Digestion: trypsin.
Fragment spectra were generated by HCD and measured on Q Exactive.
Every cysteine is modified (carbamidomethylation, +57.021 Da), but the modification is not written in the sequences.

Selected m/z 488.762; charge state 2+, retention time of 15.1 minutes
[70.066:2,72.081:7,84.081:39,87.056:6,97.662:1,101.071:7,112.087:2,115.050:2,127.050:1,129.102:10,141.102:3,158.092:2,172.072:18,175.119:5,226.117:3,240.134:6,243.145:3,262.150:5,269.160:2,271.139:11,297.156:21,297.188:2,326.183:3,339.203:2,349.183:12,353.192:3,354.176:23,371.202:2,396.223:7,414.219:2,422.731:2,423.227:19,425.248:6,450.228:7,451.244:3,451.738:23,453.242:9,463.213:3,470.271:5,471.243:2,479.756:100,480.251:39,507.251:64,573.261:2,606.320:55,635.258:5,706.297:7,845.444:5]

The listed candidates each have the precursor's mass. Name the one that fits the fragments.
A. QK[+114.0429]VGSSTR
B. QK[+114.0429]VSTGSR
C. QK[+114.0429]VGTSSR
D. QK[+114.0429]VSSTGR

C
b and y ions with a match: 6 for A, 6 for B, 8 for C and 5 for D.

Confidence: almost certain, 99%
Fragment annotation:
- 175.119: y1
- 262.150: y2
- 349.183: y3
- 450.228: y4
- 507.251: y5
- 606.320: y6
- 371.202: b2
- 470.271: b3
- 158.092: y1-17
- 353.192: b2-18
- 354.176: b2-17
- 453.242: b3-17
- 101.071: a1
- 479.756: prec-18^2
- 480.251: prec-17^2
- 72.081: V immonium
- 112.087: R-17 immonium